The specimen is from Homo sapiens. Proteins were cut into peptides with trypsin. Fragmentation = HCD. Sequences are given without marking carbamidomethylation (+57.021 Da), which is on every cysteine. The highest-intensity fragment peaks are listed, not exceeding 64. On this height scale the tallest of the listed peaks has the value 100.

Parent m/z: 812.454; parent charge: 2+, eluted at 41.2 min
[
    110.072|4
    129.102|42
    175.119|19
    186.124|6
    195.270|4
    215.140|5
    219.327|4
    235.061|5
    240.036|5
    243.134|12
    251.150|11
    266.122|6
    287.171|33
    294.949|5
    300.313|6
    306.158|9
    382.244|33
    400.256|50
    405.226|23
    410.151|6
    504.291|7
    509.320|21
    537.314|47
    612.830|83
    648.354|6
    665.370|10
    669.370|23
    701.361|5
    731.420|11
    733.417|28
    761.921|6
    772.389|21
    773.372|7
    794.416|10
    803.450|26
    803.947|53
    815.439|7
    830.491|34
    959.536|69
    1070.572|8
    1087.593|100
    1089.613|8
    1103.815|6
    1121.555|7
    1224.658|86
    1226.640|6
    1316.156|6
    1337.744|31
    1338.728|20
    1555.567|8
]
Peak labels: 1087.593 [y9] | 1224.658 [y10] | 612.830 [y10²⁺] | 959.536 [y8] | 803.947 [precursor-NH3²⁺] | 400.256 [b4] | 537.314 [b5] | 830.491 [y7] | 287.171 [b3] | 382.244 [b4-H2O] | 1337.744 [y11] | 733.417 [y12²⁺] | 803.450 [precursor-H2O²⁺] | 669.370 [y11²⁺] | 405.226 [y3] | 509.320 [a5] | 175.119 [y1] | 251.150 [int LH] | 731.420 [y6] | 665.370 [b6] | 794.416 [b7] | 306.158 [y2] | 1070.572 [y9-NH3] | 504.291 [y4] | 761.921 [y13²⁺] | 186.124 [int GK] | 648.354 [b6-NH3] | 266.122 [int HQ] | 110.072 [immonium H]
Proposed peptide: TGKLHQEVNLVVMR (very strong)
Mods: none
Formula: C70H122N22O20S
Monoisotopic mass: 1622.8926 Da
Species: Homo sapiens
Order taken from the database: N9-L10